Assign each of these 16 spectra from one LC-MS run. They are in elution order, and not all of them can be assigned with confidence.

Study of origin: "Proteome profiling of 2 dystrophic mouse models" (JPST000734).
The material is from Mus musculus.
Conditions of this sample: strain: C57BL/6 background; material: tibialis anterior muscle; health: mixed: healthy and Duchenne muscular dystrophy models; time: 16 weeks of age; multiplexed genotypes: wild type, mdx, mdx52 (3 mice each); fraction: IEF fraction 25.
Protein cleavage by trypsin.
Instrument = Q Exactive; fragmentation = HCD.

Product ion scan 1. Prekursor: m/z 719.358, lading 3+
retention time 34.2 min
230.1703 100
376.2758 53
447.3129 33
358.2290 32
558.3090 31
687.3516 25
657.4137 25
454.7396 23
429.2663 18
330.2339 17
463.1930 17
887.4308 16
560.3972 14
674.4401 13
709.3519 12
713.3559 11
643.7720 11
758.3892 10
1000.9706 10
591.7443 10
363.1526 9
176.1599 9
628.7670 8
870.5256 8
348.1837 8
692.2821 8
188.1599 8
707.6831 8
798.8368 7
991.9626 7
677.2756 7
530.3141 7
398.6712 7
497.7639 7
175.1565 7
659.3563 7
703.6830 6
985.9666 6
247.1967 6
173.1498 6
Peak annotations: -
Rank 1: unknown

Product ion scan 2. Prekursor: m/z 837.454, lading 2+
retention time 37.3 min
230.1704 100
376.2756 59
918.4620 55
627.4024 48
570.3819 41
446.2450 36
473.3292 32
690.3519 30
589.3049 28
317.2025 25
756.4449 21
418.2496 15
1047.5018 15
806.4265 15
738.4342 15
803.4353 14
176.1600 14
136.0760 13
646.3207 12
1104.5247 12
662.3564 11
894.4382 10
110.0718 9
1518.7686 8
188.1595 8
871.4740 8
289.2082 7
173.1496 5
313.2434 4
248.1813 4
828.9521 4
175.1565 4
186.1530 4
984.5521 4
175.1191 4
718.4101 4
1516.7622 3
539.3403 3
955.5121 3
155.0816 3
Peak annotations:
  376.2756 y1 +K[+229.1629]
  473.3292 y2 +P
  570.3819 y3 +P
  627.4024 y4 +G
  756.4449 y5 +E
  871.4740 y6 +D
  984.5521 y7 +L
  317.2025 b1 +[+229.1629]-S
  446.2450 b2 +E
  589.3049 b3 +E[+14.0157]
  690.3519 b4 +T
  803.4353 b5 +L
  918.4620 b6 +D
  1047.5018 b7 +E
  1104.5247 b8 +G
  738.4342 y5-H2O
  289.2082 a1
  418.2496 a2
  662.3564 a4
  155.0816 GP internal
  230.1704 intact tag
Rank 1: [+229.1629]-SEE[+14.0157]TLDEGPPK[+229.1629]
Confidence in the match: good, 90%
Matched intensity: 81%

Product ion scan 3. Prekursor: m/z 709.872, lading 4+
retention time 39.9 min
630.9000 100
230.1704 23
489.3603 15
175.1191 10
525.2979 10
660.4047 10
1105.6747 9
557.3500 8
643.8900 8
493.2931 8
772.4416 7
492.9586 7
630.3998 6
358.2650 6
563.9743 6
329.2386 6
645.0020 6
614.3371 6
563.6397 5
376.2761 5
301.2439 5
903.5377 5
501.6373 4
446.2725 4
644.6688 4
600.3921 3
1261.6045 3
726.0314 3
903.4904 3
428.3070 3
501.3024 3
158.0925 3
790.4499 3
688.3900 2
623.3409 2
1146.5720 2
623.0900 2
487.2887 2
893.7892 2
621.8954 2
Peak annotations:
  175.1191 y1 +R
  446.2725 y4 +TGL
  660.4047 y6 +TI
  903.4904 y8 +QD
  1146.5720 y10 +QD
  1261.6045 y11 +D
  329.2386 b1 +[+229.1629]-V
  428.3070 b2 +V
  557.3500 b3 +E
  688.3900 b4 +M
  525.2979 b9 3+
  563.6397 b10 3+ +D
  644.6688 b12 3+ +QD
  158.0925 y1-NH3
  301.2439 a1
  230.1704 intact tag
  563.9743 b10 3+ isotope
  645.0020 b12 3+ isotope
Rank 1: [+229.1629]-VVEMEQK[+229.1629]RN[+0.9840]DQDQDTITGLR via the M+2 peak
Confidence in the match: fair, 65%
Next best: [+229.1629]-VVEMEQ[+0.9840]K[+229.1629]RNDQDQDTITGLR via the M+2 peak (speculative, 15%); [+229.1629]-VVEMEQK[+229.1629]RNDQDQDTITGLR via the M+3 peak (speculative, 5%)

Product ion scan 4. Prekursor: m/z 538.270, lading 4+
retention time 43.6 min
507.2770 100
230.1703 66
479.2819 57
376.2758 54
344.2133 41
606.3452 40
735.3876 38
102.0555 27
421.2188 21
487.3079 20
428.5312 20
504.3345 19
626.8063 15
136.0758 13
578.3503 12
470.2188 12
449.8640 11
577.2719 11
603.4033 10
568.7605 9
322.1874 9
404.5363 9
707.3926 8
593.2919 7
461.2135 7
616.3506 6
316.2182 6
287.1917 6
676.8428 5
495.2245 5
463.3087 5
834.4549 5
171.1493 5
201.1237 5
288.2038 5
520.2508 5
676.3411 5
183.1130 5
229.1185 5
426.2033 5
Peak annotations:
  376.2758 y1 +K[+229.1629]
  504.3345 y2 +Q
  603.4033 y3 +V
  287.1917 b1 +[+229.1629]-G
  344.2133 b2 +G
  507.2770 b3 +Y
  606.3452 b4 +V
  735.3876 b5 +E
  834.4549 b6 +V
  487.3079 y2-NH3
  470.2188 y6-NH3 2+
  316.2182 a2
  479.2819 a3
  578.3503 a4
  707.3926 a5
  201.1237 VE-CO internal
  229.1185 VE internal
  102.0555 imm(E)
  136.0758 imm(Y)
  230.1703 intact tag
Rank 1: [+229.1629]-GGYVEVVNM[+15.9949]DAEVQK[+229.1629] + a calcium ion in place of two protons (+37.947 Da) (site open)
Confidence in the match: good, 90%

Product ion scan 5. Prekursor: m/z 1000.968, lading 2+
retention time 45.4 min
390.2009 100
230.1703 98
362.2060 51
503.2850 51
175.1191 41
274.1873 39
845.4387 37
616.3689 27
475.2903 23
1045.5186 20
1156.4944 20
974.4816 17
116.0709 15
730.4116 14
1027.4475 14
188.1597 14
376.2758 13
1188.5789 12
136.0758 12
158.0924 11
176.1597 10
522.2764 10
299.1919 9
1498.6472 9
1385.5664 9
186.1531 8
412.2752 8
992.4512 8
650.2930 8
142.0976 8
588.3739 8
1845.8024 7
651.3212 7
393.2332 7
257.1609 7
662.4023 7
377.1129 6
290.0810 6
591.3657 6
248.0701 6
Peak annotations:
  175.1191 y1 +R
  274.1873 y2 +V
  650.2930 y5 +SC[+57.0215]E
  1027.4475 y8 +AE[+14.0157]Y
  1156.4944 y9 +E
  1385.5664 y11 +ND
  1498.6472 y12 +L
  390.2009 b1 +[+229.1629]-C[+57.0215]
  503.2850 b2 +L
  616.3689 b3 +L
  730.4116 b4 +N
  845.4387 b5 +D
  974.4816 b6 +E
  1045.5186 b7 +A
  1188.5789 b8 +E[+14.0157]
  158.0924 y1-NH3
  257.1609 y2-NH3
  362.2060 a1
  475.2903 a2
  588.3739 a3
  992.4512 parent-NH3 2+
  248.0701 SC[+57.0215] internal
  290.0810 C[+57.0215]E internal
  377.1129 SC[+57.0215]E internal
  136.0758 imm(Y)
  230.1703 intact tag
Rank 1: [+229.1629]-C[+57.0215]LLNDEAE[+14.0157]YSC[+57.0215]EVR
Confidence in the match: good, 90%
Matched intensity: 84%

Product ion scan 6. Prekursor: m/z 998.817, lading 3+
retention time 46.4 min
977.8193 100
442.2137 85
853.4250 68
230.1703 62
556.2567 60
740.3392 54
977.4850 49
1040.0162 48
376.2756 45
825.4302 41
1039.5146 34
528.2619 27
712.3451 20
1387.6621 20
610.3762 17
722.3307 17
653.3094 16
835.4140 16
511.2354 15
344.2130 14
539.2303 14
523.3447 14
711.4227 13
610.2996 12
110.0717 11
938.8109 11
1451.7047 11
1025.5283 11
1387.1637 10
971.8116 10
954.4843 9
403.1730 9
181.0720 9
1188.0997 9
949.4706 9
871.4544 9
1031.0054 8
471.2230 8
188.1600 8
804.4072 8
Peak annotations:
  376.2756 y1 +K[+229.1629]
  523.3447 y2 +F
  610.3762 y3 +S
  711.4227 y4 +T
  871.4544 y5 +C[+57.0215]
  442.2137 b2 +[+229.1629]-D[-18.0106]D
  556.2567 b3 +N
  653.3094 b4 +P
  740.3392 b5 +S
  853.4250 b6 +L
  1025.5283 y7-CH4SO
  1451.7047 y11-CH4SO
  539.2303 b3-NH3
  722.3307 b5-H2O
  835.4140 b6-H2O
  528.2619 a3
  712.3451 a5
  825.4302 a6
  977.4850 parent-CH4SO 3+
  471.2230 PPFE internal
  230.1703 intact tag
  977.8193 parent-CH4SO 3+ isotope
Rank 1: [+229.1629]-D[-18.0106]DNPSLPPFERPEAEAM[+15.9949]C[+57.0215]TSFK[+229.1629]
Confidence in the match: speculative, 20%
Next best: [+229.1629]-DD[-18.0106]NPSLPPFERPEAEAM[+15.9949]C[+57.0215]TSFK[+229.1629] (speculative, 20%)

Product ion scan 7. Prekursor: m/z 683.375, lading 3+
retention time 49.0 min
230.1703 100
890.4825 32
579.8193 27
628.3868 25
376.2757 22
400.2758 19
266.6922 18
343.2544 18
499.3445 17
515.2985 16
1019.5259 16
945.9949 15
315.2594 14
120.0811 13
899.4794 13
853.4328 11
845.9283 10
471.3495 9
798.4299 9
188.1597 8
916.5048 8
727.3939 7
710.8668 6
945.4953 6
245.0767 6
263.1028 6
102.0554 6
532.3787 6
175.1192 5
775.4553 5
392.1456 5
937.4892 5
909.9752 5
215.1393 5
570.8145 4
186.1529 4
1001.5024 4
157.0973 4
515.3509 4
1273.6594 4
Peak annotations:
  376.2757 y1 +K[+229.1629]
  532.3787 y2 +R
  266.6922 y2 2+
  916.5048 y6
  515.2985 y7 2+ +I
  579.8193 y8 2+ +E
  1273.6594 y9 +D
  710.8668 y10 2+ +F
  853.4328 y13 2+ +GVE
  343.2544 b1 +[+229.1629]-L
  400.2758 b2 +G
  499.3445 b3 +V
  628.3868 b4 +E
  775.4553 b5 +F
  890.4825 b6 +D
  1019.5259 b7 +E
  515.3509 y2-NH3
  727.3939 y4-NH3
  798.4299 y5-NH3
  899.4794 y6-NH3
  570.8145 y8-H2O 2+
  315.2594 a1
  471.3495 a3
  157.0973 GV internal
  215.1393 IT internal
  245.0767 DE internal
  263.1028 FD internal
  392.1456 EFD internal
  102.0554 imm(E)
  120.0811 imm(F)
  230.1703 intact tag
Rank 1: [+229.1629]-LGVEFDEITAD[-18.0106]DRK[+229.1629]
Confidence in the match: tentative, 45%
Next best: [+229.1629]-LGVEFDEITADD[-18.0106]RK[+229.1629] (tentative, 45%)

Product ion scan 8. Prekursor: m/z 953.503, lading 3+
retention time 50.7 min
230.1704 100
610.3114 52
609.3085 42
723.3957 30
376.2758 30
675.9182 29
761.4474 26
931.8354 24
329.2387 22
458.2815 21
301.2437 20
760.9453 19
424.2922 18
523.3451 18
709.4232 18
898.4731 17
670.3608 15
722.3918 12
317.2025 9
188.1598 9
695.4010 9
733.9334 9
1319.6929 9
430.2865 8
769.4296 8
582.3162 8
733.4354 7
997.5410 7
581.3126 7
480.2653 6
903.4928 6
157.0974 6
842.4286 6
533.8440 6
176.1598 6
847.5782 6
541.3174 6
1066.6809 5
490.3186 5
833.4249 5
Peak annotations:
  376.2758 y1 +K[+229.1629]
  523.3451 y2 +F
  709.4232 y3 +W
  1066.6809 y4 +K[+229.1629]
  533.8440 y4 2+
  675.9182 y7 2+ +ANV
  733.4354 y8 2+ +D
  329.2387 b1 +[+229.1629]-V
  458.2815 b2 +E
  833.4249 b5 +M[+15.9949]EV
  541.3174 b3-CH4SO
  670.3608 b4-CH4SO
  769.4296 b5-CH4SO
  898.4731 b6-CH4SO
  997.5410 b7-CH4SO
  301.2437 a1
  430.2865 a2
  931.8354 parent-CH4SO 3+
  230.1704 intact tag
  733.9334 y8 2+ isotope
Rank 1: [+229.1629]-VEM[+15.9949]EVEVSEDDANVK[+229.1629]WFK[+229.1629] via the M+1 peak
Confidence in the match: firm, 99%
Matched intensity: 56%

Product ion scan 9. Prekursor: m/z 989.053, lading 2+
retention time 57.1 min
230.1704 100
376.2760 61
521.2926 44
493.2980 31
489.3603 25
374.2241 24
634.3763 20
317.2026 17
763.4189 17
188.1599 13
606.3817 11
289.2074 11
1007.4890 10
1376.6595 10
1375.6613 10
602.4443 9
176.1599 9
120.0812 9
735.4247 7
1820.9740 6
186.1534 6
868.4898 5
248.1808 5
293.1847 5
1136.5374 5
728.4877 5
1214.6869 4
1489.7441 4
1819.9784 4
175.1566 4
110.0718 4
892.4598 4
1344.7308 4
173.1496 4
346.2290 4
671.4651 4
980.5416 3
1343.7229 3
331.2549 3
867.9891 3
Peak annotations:
  376.2760 y1 +K[+229.1629]
  489.3603 y2 +L
  602.4443 y3 +I
  671.4651 y4 +S[-18.0106]
  728.4877 y5 +G
  1214.6869 y9
  1343.7229 y10 +E
  317.2026 b1 +[+229.1629]-S
  374.2241 b2 +G
  521.2926 b3 +F
  634.3763 b4 +I
  763.4189 b5 +E
  892.4598 b6 +E
  1007.4890 b7 +D
  1136.5374 b8 +E
  1375.6613 b11 +LGS[-18.0106]
  289.2074 a1
  346.2290 a2
  493.2980 a3
  606.3817 a4
  735.4247 a5
  980.5416 parent-NH3 2+
  120.0812 imm(F)
  230.1704 intact tag
  1344.7308 y10 isotope
  1376.6595 b11 isotope
Rank 1: [+229.1629]-SGFIEEDELGS[-18.0106]ILK[+229.1629]
Confidence in the match: good, 90%
Matched intensity: 85%

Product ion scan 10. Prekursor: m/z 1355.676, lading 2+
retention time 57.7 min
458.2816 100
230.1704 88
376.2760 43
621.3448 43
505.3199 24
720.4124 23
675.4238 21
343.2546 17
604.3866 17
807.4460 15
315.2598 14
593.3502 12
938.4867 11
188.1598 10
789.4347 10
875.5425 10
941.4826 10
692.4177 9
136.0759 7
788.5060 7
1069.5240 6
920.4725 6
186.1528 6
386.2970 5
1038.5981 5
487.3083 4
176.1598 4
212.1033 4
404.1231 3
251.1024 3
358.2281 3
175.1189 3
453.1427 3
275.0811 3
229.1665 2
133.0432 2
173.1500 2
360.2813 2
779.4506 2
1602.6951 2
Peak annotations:
  376.2760 y1 +K[+229.1629]
  505.3199 y2 +E
  604.3866 y3 +V
  675.4238 y4 +A
  788.5060 y5 +I
  875.5425 y6 +S
  1038.5981 y7 +Y
  343.2546 b1 +[+229.1629]-L
  458.2816 b2 +D
  621.3448 b3 +Y
  720.4124 b4 +V
  807.4460 b5 +S
  938.4867 b6 +M
  1069.5240 b7 +M
  487.3083 y2-H2O
  789.4347 b5-H2O
  920.4725 b6-H2O
  315.2598 a1
  593.3502 a3
  692.4177 a4
  779.4506 a5
  251.1024 YS internal
  275.0811 C[+57.0215]N internal
  404.1231 C[+57.0215]NE internal
  133.0432 imm(C(cam))
  136.0759 imm(Y)
  230.1704 intact tag
Rank 1: [+229.1629]-LDYVSMMC[+57.0215]NEQAYSIAVEK[+229.1629] via the M+1 peak
Confidence in the match: firm, 99%
Matched intensity: 90%

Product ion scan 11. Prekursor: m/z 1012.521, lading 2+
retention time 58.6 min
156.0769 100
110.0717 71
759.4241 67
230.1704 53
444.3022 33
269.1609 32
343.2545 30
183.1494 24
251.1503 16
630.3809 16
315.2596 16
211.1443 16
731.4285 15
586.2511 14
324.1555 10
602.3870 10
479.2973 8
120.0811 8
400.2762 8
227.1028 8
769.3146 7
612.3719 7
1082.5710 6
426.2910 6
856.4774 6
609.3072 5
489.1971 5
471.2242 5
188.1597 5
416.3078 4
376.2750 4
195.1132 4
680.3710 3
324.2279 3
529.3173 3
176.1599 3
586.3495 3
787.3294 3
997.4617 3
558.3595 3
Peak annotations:
  156.0769 y1 +H
  269.1609 y2 +L
  479.2973 y4 +PI
  680.3710 y7 +GGS
  343.2545 b1 +[+229.1629]-L
  444.3022 b2 +T
  630.3809 b3 +W
  759.4241 b4 +E
  856.4774 b5 +P
  1082.5710 b7 +PE
  251.1503 y2-H2O
  426.2910 b2-H2O
  612.3719 b3-H2O
  315.2596 a1
  416.3078 a2
  602.3870 a3
  731.4285 a4
  183.1494 PI-CO internal
  195.1132 PP internal
  211.1443 PI internal
  227.1028 EP internal
  324.1555 EPP internal
  324.2279 PIL internal
  471.2242 PPEF internal
  489.1971 PEFD internal
  586.2511 PPEFD internal
  110.0717 imm(H)
  120.0811 imm(F)
  230.1704 intact tag
Rank 1: [+229.1629]-LTWEPPEFDGGSPILH
Confidence in the match: firm, 99%
Matched intensity: 93% | Termini: one end was not made by the enzyme

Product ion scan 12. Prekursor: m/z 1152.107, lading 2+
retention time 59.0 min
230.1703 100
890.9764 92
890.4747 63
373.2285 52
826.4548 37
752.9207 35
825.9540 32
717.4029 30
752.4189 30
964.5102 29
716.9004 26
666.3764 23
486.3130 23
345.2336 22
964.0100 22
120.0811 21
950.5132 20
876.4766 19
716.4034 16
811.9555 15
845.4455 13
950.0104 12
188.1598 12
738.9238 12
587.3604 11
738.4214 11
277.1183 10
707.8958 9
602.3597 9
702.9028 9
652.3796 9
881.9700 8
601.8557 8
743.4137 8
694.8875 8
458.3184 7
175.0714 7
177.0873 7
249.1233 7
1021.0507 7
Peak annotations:
  177.0873 y2 +SA
  373.2285 b1 +[+229.1629]-E[+14.0157]
  486.3130 b2 +L
  587.3604 b3 +T
  716.4034 b4 +E
  845.4455 b5 +E
  716.9004 b8 2+ +K[+229.1629]ET
  752.4189 b9 2+ +A
  825.9540 b10 2+ +F
  890.4747 b11 2+ +E
  964.0100 b12 2+ +F
  707.8958 b8-H2O 2+
  743.4137 b9-H2O 2+
  881.9700 b11-NH3 2+
  345.2336 a1
  458.3184 a2
  175.0714 SS internal
  249.1233 FE-CO internal
  277.1183 FE internal
  717.4029 TEEK[+229.1629] internal
  120.0811 imm(F)
  230.1703 intact tag
  752.9207 b9 2+ isotope
  826.4548 b10 2+ isotope
  890.9764 b11 2+ isotope
  964.5102 b12 2+ isotope
Rank 1: [+229.1629]-E[+14.0157]LTEEK[+229.1629]ETAFEFLSSA
Confidence in the match: good, 90%
Matched intensity: 81%

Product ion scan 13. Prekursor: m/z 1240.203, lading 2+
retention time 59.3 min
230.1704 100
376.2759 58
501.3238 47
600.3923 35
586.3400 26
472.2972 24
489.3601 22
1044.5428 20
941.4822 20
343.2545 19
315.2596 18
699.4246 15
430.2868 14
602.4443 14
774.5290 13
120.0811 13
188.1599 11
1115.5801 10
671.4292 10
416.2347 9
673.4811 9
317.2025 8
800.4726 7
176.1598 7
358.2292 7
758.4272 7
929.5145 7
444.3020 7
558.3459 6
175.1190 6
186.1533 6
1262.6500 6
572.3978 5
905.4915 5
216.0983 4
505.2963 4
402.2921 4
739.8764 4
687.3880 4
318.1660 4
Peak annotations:
  376.2759 y1 +K[+229.1629]
  489.3601 y2 +I
  602.4443 y3 +L
  673.4811 y4 +A
  774.5290 y5 +T
  343.2545 b1 +[+229.1629]-I
  472.2972 b2 +E
  586.3400 b3 +N
  699.4246 b4 +L
  800.4726 b5 +T
  929.5145 b6 +E
  1044.5428 b7 +D
  1115.5801 b8 +A
  1262.6500 b9 +F
  315.2596 a1
  444.3020 a2
  558.3459 a3
  671.4292 a4
  216.0983 NT internal
  120.0811 imm(F)
  230.1704 intact tag
Rank 1: [+229.1629]-IENLTEDAFNTQVTALIK[+229.1629] via the M+1 peak
Confidence in the match: firm, 99%
Matched intensity: 67%

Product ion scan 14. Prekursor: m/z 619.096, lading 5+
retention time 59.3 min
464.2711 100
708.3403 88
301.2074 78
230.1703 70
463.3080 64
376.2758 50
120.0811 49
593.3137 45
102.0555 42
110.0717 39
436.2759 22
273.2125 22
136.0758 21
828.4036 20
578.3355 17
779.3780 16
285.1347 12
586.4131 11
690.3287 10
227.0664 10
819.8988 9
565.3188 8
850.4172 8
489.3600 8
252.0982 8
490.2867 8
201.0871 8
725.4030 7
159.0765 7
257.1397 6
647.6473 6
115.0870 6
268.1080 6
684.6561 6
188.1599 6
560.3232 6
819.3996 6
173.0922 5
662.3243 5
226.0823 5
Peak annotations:
  376.2758 y1 +K[+229.1629]
  463.3080 y2 +S
  578.3355 y3 +D
  725.4030 y4 +F
  301.2074 b1 +[+229.1629]-A
  464.2711 b2 +Y
  593.3137 b3 +E
  708.3403 b4 +D
  779.3780 b5 +A
  850.4172 b6 +A
  560.3232 y3-H2O
  690.3287 b4-H2O
  273.2125 a1
  436.2759 a2
  565.3188 a3
  173.0922 AT internal
  257.1397 FH-CO internal
  285.1347 FH internal
  102.0555 imm(E)
  110.0717 imm(H)
  120.0811 imm(F)
  136.0758 imm(Y)
  230.1703 intact tag
Rank 1: [+229.1629]-AYEDAAEEFHPYIPFFATFDSK[+229.1629] + a calcium ion in place of two protons (+37.947 Da) (site open)
Confidence in the match: tentative, 40%

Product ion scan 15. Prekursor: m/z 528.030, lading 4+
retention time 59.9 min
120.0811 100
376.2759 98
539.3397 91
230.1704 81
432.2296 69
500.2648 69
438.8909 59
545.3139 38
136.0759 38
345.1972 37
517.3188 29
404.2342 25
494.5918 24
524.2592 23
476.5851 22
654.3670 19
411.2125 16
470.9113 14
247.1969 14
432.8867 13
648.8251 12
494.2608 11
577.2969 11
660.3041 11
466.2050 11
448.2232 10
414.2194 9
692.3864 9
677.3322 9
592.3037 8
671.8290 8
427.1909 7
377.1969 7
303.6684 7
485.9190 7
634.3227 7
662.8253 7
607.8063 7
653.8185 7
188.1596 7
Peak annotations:
  376.2759 y1 +K[+229.1629]
  539.3397 y2 +Y
  345.1972 b1 +[+229.1629]-D
  432.2296 b2 +S
  545.3139 b3 +I
  692.3864 b4 +F
  414.2194 b2-H2O
  404.2342 a2
  517.3188 a3
  120.0811 imm(F)
  136.0759 imm(Y)
  230.1704 intact tag
Rank 1: [+229.1629]-DSIFSNLIGQLDYK[+229.1629], carrying a calcium ion in place of two protons (+37.947 Da) at an undetermined site
Confidence in the match: tentative, 40%

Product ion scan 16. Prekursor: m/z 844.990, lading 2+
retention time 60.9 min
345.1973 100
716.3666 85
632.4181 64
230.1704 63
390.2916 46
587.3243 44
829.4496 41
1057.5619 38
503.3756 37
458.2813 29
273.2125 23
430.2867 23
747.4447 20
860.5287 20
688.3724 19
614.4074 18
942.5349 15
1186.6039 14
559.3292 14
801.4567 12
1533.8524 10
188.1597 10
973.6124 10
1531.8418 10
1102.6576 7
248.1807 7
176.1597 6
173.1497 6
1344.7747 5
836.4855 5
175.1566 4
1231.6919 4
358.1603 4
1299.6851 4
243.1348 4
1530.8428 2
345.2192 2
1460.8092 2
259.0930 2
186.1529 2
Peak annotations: -
Rank 1: not identified